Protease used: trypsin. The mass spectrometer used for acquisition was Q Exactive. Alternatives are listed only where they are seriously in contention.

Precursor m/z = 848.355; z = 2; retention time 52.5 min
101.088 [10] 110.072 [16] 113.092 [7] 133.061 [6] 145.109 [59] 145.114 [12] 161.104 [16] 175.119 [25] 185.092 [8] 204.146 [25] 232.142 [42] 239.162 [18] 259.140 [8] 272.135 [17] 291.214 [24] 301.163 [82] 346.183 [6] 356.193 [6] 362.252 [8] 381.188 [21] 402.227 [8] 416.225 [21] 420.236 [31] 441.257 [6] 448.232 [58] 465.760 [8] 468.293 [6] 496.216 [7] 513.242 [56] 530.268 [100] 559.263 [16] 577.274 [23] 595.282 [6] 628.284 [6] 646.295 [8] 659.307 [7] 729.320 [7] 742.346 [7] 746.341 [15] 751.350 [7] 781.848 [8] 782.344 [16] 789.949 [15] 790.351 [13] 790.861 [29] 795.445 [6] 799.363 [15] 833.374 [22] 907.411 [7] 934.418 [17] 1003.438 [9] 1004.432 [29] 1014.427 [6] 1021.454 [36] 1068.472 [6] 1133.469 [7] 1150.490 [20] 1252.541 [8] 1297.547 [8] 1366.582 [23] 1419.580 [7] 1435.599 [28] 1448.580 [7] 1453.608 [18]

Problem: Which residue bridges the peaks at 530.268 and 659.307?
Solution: Subtraction gives 129.039, which matches the residue mass of glutamate (E) (129.043).

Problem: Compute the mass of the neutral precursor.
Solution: Neutral mass: 1694.695 Da; formula: (m/z − 1.00728) × 2.

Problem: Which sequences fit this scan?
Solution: [+144.1021]-SS[+79.9663]FESTSSEPSGRN
Posterior probability: 98%

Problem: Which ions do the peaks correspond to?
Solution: 133.061 y1 | 145.109 intact tag | 185.092 int. PS | 204.146 a1 | 232.142 b1 | 272.135 y2-NH3 | 301.163 b2-H3PO4 | 346.183 y3 | 448.232 b3-H3PO4 | 513.242 y5-NH3 | 530.268 y5 | 577.274 b4-H3PO4 | 659.307 y6 | 729.320 y7-NH3 | 746.341 y7 | 799.363 prec-H3PO4++ | 833.374 y8 | 934.418 y9 | 1003.438 y10-H2O | 1004.432 y10-NH3 | 1021.454 y10 | 1068.472 b9-H3PO4 | 1133.469 y11-NH3 | 1150.490 y11 | 1252.541 b11-H3PO4 | 1297.547 y12 | 1366.582 y13-H3PO4

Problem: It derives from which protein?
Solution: Methylated-DNA--protein-cysteine methyltransferase (Mgmt, P26187), residues 198 to 211.